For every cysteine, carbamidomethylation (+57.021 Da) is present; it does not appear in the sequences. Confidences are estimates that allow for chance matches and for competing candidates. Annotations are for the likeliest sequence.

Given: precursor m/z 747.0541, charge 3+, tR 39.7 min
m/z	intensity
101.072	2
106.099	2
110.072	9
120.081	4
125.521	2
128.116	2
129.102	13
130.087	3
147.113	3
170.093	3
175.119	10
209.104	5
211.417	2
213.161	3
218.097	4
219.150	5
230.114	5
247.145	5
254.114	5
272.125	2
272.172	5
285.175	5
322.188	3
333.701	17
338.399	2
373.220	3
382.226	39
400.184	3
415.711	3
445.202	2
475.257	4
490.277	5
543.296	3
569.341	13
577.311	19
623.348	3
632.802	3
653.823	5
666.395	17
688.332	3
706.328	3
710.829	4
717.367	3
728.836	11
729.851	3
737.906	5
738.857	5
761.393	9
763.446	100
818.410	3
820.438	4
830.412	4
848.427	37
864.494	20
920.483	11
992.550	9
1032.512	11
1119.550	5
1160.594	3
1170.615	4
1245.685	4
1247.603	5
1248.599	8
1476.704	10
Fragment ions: 101.072 is Q immonium, 120.081 is F immonium, 175.119 is y1, 230.114 is int. QT, 254.114 is int. SPS-H2O, 272.125 is int. SPS, 272.172 is y2, 285.175 is y5 2+, 333.701 is y6 2+, 373.220 is y3, 382.226 is y7 2+, 400.184 is int. PSSQ, 415.711 is b8-H2O 2+, 445.202 is int. SQQT, 490.277 is b4, 569.341 is y5, 577.311 is b5, 666.395 is y6, 688.332 is b13 2+, 729.851 is b14-H2O 2+, 738.857 is b14 2+, 761.393 is b7, 763.446 is y7, 820.438 is a8, 830.412 is b8-H2O, 848.427 is b8, 864.494 is y8, 992.550 is y9, 1032.512 is b10, 1119.550 is b11, 1247.603 is b12, 1476.704 is b14
Candidates:
* RFSVSPSSPSSQQTPPPVTPR [almost certain]
PTMs: none; Intensity explained: 73%; Bond coverage: 14 of 20; From protein: Dedicator of cytokinesis protein 1 (DOCK1, Q14185); Position in protein: 1754-1774; Taxon: Homo sapiens

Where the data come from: The specimen is from Homo sapiens. Recorded for this sample: material: kidney tissue; method: LC-MS/MS, Q Exactive HF. The proteins were cleaved with trypsin. Spectra were acquired by HCD fragmentation.